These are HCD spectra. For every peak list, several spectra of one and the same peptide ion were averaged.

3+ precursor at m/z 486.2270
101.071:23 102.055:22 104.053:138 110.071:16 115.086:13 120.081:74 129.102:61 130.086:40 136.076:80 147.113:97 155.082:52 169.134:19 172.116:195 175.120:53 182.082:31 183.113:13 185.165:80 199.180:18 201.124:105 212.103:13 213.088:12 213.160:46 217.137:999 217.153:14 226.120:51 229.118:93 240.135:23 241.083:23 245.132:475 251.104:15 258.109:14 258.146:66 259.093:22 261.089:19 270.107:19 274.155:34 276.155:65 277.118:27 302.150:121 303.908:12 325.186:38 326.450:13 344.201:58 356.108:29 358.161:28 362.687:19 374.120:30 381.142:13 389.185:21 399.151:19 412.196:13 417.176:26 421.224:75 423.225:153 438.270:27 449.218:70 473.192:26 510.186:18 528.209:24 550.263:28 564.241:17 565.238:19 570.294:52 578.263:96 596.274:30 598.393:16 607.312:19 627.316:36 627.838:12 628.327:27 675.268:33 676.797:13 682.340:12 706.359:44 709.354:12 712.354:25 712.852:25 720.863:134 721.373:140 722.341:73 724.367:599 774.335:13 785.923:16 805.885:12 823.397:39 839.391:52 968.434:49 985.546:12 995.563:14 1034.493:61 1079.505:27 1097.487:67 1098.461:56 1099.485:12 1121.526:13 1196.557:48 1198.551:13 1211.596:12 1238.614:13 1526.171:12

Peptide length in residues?
Number of residues: 12.

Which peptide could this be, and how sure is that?
M(ox)LVEEDPGFFEK
Estimated confidence: firm

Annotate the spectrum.
* 724.367 = y6
* 423.225 = y3
* 104.053 = immonium M
* 302.150 = int(PGF)
* 147.113 = y1
* 578.263 = int(PGFFE)
* 120.081 = immonium F
* 449.218 = int(PGFF)
* 1097.487 = y9
* 258.146 = y2-H2O
* 276.155 = y2
* 129.102 = y1-H2O
* 570.294 = y4
* 839.391 = y7
* 968.434 = y8
* 1196.557 = y10
* 706.359 = y6-H2O
* 130.086 = y1-NH3
* 627.316 = y5
* 374.120 = int(EED)
* 356.108 = int(EED-H2O)
* 358.161 = int(VEE)
* 628.327 = y5 iso1
* 417.176 = int(DPGF)
* 473.192 = int(VEED)
* 102.055 = immonium E
* 270.107 = int(DPG)
* 399.151 = int(EDPG)
* 362.687 = y6 2+